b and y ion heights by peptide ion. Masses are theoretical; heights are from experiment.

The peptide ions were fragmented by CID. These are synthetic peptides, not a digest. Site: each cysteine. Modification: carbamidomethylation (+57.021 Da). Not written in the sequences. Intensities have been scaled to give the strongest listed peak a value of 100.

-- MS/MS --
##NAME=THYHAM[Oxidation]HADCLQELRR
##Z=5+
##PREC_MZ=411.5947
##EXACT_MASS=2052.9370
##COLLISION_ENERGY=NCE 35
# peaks
1) 120.061:1 "b2++"
2) 166.114:3 "y2++"
3) 175.119:20 "y1+"
4) 180.417:2 "b4+++"
5) 191.787:1 "y4+++"
6) 204.096:3 "b5+++"
7) 222.656:100 "y3++"
8) 234.473:11 "y5+++"
9) 239.114:20 "b2+"
10) 253.108:7 "b6+++"
11) 270.122:17 "b4++"
12) 272.168:6 "y6+++"
13) 287.177:9 "y4++"
14) 298.794:7 "b7+++"
15) 305.640:3 "b5++"
16) 322.473:3 "b8+++"
17) 325.512:12 "y7+++"
18) 331.220:2 "y2+"
19) 351.206:33 "y5++"
20) 360.815:70 "b9+++"
21) 363.854:8 "y8+++"
22) 379.158:21 "b6++"
23) 407.748:5 "y6++"
24) 414.159:4 "b10+++"
25) 444.304:4 "y3+"
26) 447.687:78 "b7++"
27) 482.231:10 "y11+++"
28) 483.206:13 "b8++"
29) 487.764:82 "y7++"
30) 494.540:26 "b12+++"
31) 505.910:30 "y12+++"
32) 539.236:7 "b4+"
33) 540.719:22 "b9++"
34) 545.277:51 "y8++"
35) 551.596:11 "y13+++"
36) 573.347:2 "y4+"
37) 575.249:8 "b14+++"
38) 580.796:20 "y9++"
39) 610.273:2 "b5+"
40) 620.735:28 "b10++"
41) 627.282:1 "b15+++"
42) 649.325:11 "y10++"
43) 651.637:3 "y15+++"
44) 677.277:12 "b11++"
45) 741.306:6 "b12++"
46) 757.309:4 "b6+"
47) 758.361:2 "y12++"
48) 805.827:1 "b13++"
49) 862.369:1 "b14++"
50) 974.520:1 "y7+"

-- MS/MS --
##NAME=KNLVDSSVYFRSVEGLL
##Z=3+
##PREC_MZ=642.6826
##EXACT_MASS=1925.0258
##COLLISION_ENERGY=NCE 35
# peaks
1) 228.152:1 "b4++"
2) 243.145:4 "b2+"
3) 245.186:7 "y2+"
4) 302.207:3 "y3+"
5) 329.182:1 "b6++"
6) 356.229:2 "b3+"
7) 387.229:2 "y7++"
8) 422.232:2 "b8++"
9) 431.250:7 "y4+"
10) 455.298:3 "b4+"
11) 530.318:14 "y5+"
12) 542.295:10 "y9++"
13) 570.325:3 "b5+"
14) 577.298:98 "b10++"
15) 617.350:9 "y6+"
16) 635.346:3 "y11++"
17) 655.349:7 "b11++"
18) 657.357:3 "b6+"
19) 736.375:2 "y13++"
20) 744.389:2 "b7+"
21) 748.399:14 "b13++"
22) 773.452:4 "y7+"
23) 812.920:42 "b14++"
24) 841.431:70 "b15++"
25) 842.451:36 "y15++"
26) 843.457:9 "b8+"
27) 897.973:100 "b16++"
28) 920.520:1 "y8+"
29) 1006.520:5 "b9+"
30) 1083.583:2 "y9+"
31) 1153.589:4 "b10+"
32) 1182.652:1 "y10+"

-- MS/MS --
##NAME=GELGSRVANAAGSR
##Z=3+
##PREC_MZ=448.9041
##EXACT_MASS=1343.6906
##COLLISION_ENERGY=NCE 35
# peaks
1) 160.090:1 "y3++"
2) 175.119:1 "y1+"
3) 187.071:27 "b2+"
4) 195.608:1 "y4++"
5) 231.127:1 "y5++"
6) 262.151:2 "y2+"
7) 288.148:6 "y6++"
8) 300.155:18 "b3+"
9) 319.172:31 "y3+"
10) 323.667:3 "y7++"
11) 350.193:5 "b7++"
12) 357.177:5 "b4+"
13) 373.201:2 "y8++"
14) 385.711:20 "b8++"
15) 390.210:28 "y4+"
16) 442.733:15 "b9++"
17) 444.209:1 "b5+"
18) 451.252:1 "y9++"
19) 461.247:11 "y5+"
20) 478.251:26 "b10++"
21) 494.768:11 "y10++"
22) 513.770:29 "b11++"
23) 523.279:99 "y11++"
24) 542.281:1 "b12++"
25) 575.290:17 "y6+"
26) 579.821:100 "y12++"
27) 585.797:1 "b13++"
28) 600.310:2 "b6+"
29) 644.342:1 "y13++"
30) 646.327:4 "y7+"
31) 699.378:3 "b7+"
32) 745.395:1 "y8+"
33) 770.416:5 "b8+"
34) 884.458:1 "b9+"
35) 955.496:1 "b10+"

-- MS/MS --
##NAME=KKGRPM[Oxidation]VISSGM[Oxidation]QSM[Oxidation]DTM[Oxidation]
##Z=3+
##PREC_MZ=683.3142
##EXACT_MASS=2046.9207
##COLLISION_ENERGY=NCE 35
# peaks
1) 257.197:1 "b2+"
2) 267.101:16 "y2+"
3) 284.190:1 "b5++"
4) 314.219:1 "b3+"
5) 357.708:1 "b6++"
6) 382.128:5 "y3+"
7) 407.242:6 "b7++"
8) 463.784:24 "b8++"
9) 470.320:4 "b4+"
10) 507.300:11 "b9++"
11) 529.163:7 "y4+"
12) 550.816:6 "b10++"
13) 567.373:3 "b5+"
14) 579.327:9 "b11++"
15) 616.195:13 "y5+"
16) 652.844:55 "b12++"
17) 714.408:1 "b6+"
18) 716.874:38 "b13++"
19) 744.254:4 "y6+"
20) 760.390:20 "b14++"
21) 813.476:3 "b7+"
22) 833.907:43 "b15++"
23) 867.862:2 "y15++"
24) 891.421:100 "b16++"
25) 896.373:4 "y16++"
26) 926.560:2 "b8+"
27) 941.945:87 "b17++"
28) 948.311:2 "y8+"
29) 960.420:6 "y17++"
30) 1013.592:1 "b9+"
31) 1035.343:3 "y9+"
32) 1100.625:1 "b10+"
33) 1122.375:6 "y10+"
34) 1157.646:1 "b11+"
35) 1235.459:1 "y11+"
36) 1304.681:1 "b12+"
37) 1334.527:1 "y12+"